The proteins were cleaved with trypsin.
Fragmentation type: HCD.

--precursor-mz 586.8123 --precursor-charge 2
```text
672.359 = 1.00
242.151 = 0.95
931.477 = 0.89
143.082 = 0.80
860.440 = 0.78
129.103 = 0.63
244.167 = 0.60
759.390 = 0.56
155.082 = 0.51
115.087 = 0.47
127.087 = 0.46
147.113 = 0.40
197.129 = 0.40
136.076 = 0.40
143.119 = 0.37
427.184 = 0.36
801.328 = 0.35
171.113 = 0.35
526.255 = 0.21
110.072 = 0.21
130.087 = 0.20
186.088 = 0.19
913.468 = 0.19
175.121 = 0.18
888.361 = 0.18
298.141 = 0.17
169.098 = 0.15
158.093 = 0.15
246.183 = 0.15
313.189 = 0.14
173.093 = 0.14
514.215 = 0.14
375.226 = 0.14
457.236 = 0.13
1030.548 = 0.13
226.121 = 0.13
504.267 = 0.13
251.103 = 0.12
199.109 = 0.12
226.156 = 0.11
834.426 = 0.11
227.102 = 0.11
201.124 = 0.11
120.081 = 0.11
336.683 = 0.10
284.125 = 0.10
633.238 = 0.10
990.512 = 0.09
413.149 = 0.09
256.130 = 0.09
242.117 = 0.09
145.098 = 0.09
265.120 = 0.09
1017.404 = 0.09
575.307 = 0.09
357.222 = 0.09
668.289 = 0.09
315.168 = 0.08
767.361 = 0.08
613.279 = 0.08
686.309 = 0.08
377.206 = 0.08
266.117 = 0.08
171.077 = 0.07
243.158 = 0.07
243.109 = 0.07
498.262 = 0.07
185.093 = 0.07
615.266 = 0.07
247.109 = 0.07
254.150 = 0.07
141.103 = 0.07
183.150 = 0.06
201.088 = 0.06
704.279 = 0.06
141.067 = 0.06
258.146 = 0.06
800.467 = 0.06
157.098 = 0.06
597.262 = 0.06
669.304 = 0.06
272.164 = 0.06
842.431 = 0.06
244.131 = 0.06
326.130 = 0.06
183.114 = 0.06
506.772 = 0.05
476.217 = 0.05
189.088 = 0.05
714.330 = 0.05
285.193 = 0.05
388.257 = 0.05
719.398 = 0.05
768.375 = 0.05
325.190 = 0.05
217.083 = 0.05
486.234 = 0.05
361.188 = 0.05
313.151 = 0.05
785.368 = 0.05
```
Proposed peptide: AAVATSPAEEVK, 99%
Elemental formula: C50H85N13O19; Calculated mass: 1171.6085 Da; Precursor error: +1.3 ppm; Share of listed intensity explained: 61%; Cleavages seen: 10 of 11; Precursor neutral mass: 1171.610 Da; Order taken from the database: none
Fragment assignments: a2 115.087; y1-H2O 129.103; y1-NH3 130.087; int PA-CO 141.103; b2 143.082; int AV-CO 143.119; int AT-CO 145.098; y1 147.113; int AT-H2O 155.082; int SP-CO 157.098; int PA 169.098; int TS-H2O 171.077; int AV 171.113; int AT 173.093; int SP 185.093; int TS 189.088; int AE 201.088; b3 242.151; y2 246.183; int VAT-H2O 254.150; int SPA 256.130; int VAT 272.164; a4 285.193; int PAE 298.141; b4 313.189; y6^2 336.683; y3 375.226; int PAEE 427.184; y9-H2O^2 457.236; y4 504.267; y10-H2O^2 506.772; int PAEEV 526.255; y5 575.307; y6 672.359; y7 759.390; y8-H2O 842.431; y8 860.440; y9-H2O 913.468; y9 931.477; y10 1030.548